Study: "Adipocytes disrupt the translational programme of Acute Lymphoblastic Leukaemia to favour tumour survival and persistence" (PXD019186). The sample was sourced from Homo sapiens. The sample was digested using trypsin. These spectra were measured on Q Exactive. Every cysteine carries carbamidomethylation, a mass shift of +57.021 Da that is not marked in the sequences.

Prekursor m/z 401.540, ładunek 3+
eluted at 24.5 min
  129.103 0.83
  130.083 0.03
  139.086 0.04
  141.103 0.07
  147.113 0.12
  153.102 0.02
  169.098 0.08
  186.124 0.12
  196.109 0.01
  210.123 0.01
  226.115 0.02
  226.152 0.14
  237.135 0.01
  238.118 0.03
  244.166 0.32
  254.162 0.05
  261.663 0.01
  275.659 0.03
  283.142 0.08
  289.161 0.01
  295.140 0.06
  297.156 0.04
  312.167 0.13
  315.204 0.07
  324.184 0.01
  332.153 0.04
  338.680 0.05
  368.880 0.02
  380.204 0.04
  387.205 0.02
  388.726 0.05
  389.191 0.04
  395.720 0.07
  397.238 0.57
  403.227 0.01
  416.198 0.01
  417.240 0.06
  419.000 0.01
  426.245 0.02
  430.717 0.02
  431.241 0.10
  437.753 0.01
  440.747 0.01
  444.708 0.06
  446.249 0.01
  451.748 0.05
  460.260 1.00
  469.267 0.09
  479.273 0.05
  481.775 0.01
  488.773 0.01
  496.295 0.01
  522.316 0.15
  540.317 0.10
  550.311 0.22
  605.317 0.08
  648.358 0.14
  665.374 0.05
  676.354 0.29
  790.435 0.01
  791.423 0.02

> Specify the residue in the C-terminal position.
Lysine, symbol K.

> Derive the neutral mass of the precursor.
It comes to 1201.598 Da, via (m/z − 1.00728) × 3.

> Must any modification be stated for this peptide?
Yes. Reportable: phosphorylation on S4.

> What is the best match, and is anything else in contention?
GKGS[Phospho]PRPQAPK (99%)

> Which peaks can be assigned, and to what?
y1-H2O	129.10
y1	147.11
b2-NH3	169.10
b2	186.12
y2	244.17
int(PR)	254.16
int(PQA)	297.16
b4-H3PO4	312.17
y3	315.20
b6++	332.15
p-H3PO4+++	368.88
y7-NH3++	388.73
b8-H3PO4++	395.72
y7++	397.24
b9-H3PO4++	431.24
b8++	444.71
y9-H3PO4++	460.26
int(PRPQ)	479.27
y5	540.32
int(PRPQA)	550.31
b8-H3PO4	790.44